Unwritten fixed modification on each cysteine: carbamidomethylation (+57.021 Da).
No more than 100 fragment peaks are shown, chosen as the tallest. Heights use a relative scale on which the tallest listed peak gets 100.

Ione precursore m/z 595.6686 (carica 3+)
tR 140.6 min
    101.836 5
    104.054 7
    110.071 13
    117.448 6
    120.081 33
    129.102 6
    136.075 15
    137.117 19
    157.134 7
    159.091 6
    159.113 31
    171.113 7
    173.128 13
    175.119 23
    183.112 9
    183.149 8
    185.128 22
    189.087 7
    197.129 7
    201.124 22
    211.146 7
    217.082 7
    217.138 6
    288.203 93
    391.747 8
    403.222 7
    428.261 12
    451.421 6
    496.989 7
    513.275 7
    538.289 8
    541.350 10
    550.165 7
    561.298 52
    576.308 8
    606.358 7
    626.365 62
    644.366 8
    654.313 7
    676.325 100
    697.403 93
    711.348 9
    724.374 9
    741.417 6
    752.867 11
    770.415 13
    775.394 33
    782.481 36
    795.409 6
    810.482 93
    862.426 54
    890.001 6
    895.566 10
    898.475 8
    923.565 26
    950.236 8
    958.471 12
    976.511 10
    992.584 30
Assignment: ALRLGDAILSVN(deam)GTDLR - 99%
PTMs: deamidation on N12
Bonds covered: 10 of 16
From protein: Beta-2-syntrophin (SNTB2, Q13425)
Taxon: Homo sapiens
Order taken from the database: A1-L2, R3-D6, G13-D15
What each peak is: 157.134 [a2] | 171.113 [int. LG] | 173.128 [int. LS-CO] | 175.119 [y1] | 183.112 [int. LS-H2O] | 185.128 [b2] | 189.087 [int. TD-CO] | 201.124 [int. LS] | 217.082 [int. TD] | 288.203 [y2] | 561.298 [y5] | 626.365 [b6] | 676.325 [y6] | 697.403 [b7] | 775.394 [y7] | 810.482 [b8] | 862.426 [y8] | 895.566 [a9] | 923.565 [b9] | 992.584 [b10-H2O]

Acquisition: Origin (species): Homo sapiens. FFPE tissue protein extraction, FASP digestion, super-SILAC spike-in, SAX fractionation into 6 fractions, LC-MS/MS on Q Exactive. Recorded for this sample: material: FFPE prostate tissue; extract: whole cell protein extract; method: super-SILAC spike-in, SAX fractionation, Q Exactive. The protease here was trypsin. Fragmentation was carried out by HCD.